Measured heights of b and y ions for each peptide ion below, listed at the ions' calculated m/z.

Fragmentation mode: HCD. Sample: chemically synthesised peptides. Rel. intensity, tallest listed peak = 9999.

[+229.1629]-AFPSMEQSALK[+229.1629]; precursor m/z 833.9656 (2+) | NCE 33
[
301.207; 9999 b1
376.276; 5297 y1
448.276; 8598 b2
489.360; 2199 y2
560.397; 1400 y3
610.331; 200 y9++
632.361; 900 b4
647.429; 1800 y4
683.866; 200 y10++
763.401; 500 b5
775.488; 1000 y5
892.444; 700 b6
904.530; 800 y6
1020.502; 300 b7
1035.571; 300 y7
1107.534; 200 b8
1122.603; 200 y8
1178.571; 300 b9
1219.655; 1400 y9
]

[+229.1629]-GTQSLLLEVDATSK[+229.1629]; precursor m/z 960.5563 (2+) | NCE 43
[
287.192; 3999 b1
376.276; 7402 y1
388.239; 3701 b2
463.308; 3401 y2
516.298; 5097 b3
564.355; 2099 y3
603.330; 9999 b4
635.393; 4799 y4
716.414; 7997 b5
750.419; 1700 y5
829.498; 6899 b6
849.488; 1100 y6
942.582; 2500 b7
978.531; 1000 y7
1071.625; 2300 b8
1091.615; 800 y8
1204.699; 400 y9
1285.720; 1100 b10
1317.783; 300 y10
]

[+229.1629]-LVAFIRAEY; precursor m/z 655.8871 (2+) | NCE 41
[
182.081; 1200 y1
343.254; 4799 b1
442.323; 3501 b2
465.310; 1700 b6++
513.360; 7499 b3
538.262; 800 y4
565.350; 900 b8++
651.346; 800 y5
660.428; 9999 b4
773.512; 2600 b5
798.414; 1000 y6
869.452; 3100 y7
968.520; 4299 y8
]

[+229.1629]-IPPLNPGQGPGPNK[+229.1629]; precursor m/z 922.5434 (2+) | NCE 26
[
343.254; 3000 b1
376.276; 200 y1
440.307; 200 b2
540.804; 100 y9++
587.371; 100 y3
650.444; 200 b4
741.446; 400 y5
751.420; 9999 y13++
764.487; 700 b5
798.467; 500 y6
1046.620; 200 b8
1080.600; 900 y9
1103.641; 100 b9
1194.643; 200 y10
1404.780; 200 y12
1501.832; 1800 y13
]

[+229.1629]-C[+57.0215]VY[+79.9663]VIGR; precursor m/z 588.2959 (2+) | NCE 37
[
175.119; 9799 y1
232.140; 9999 y2
345.224; 1300 y3
390.201; 5497 b1
444.293; 1100 y4
489.269; 6201 b2
687.323; 1500 y5
732.299; 7499 b3
786.391; 2400 y6
831.367; 8798 b4
944.451; 3401 b5
1001.473; 2600 b6
]

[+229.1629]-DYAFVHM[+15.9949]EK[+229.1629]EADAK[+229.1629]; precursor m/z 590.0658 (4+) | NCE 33
[
345.197; 704 b1
376.276; 986 y1
447.313; 4787 y2
465.923; 141 y8+++
481.750; 4648 b6++
508.260; 986 b2
511.610; 5209 y9+++
532.615; 704 b9+++
544.632; 845 y10+++
555.268; 1409 b7++
560.342; 3381 y6++
562.340; 2253 y3
575.629; 1409 b10+++
579.298; 5351 b3
599.308; 986 b11+++
617.334; 141 y12+++
619.789; 563 b8++
624.864; 7743 y7++
633.377; 1691 y4
637.650; 1267 b12+++
671.689; 282 y13+++
698.381; 7182 y8++
726.366; 9999 b4
762.419; 1267 y5
766.911; 2817 y9++
816.445; 423 y10++
825.434; 8451 b5
962.493; 282 b6
]

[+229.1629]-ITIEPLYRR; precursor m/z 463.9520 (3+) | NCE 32
[
175.119; 1999 y1
247.645; 200 y3++
304.187; 200 y4++
331.220; 200 y2
343.254; 1100 b1
352.714; 9999 y5++
417.235; 300 y6++
444.302; 4199 b2
473.777; 200 y7++
494.283; 1000 y3
524.301; 1300 y8++
557.386; 4099 b3
607.367; 700 y4
608.369; 1000 b8++
686.429; 6801 b4
704.420; 2099 y5
833.463; 300 y6
896.565; 300 b6
946.547; 100 y7
1047.595; 200 y8
]

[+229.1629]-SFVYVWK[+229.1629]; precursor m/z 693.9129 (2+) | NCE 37
[
317.202; 2199 b1
376.276; 9999 y1
464.271; 2700 b2
562.355; 3798 y2
563.339; 3601 b3
661.423; 3000 y3
726.402; 4399 b4
824.487; 2300 y4
825.471; 2900 b5
]

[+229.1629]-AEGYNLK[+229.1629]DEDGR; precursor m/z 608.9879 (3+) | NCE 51
[
175.119; 2199 y1
232.140; 9999 y2
301.207; 1700 b1
347.167; 1000 y3
430.250; 2099 b2
476.210; 1600 y4
487.271; 2900 b3
591.237; 500 y5
650.335; 1200 b4
764.378; 1600 b5
877.462; 300 b6
]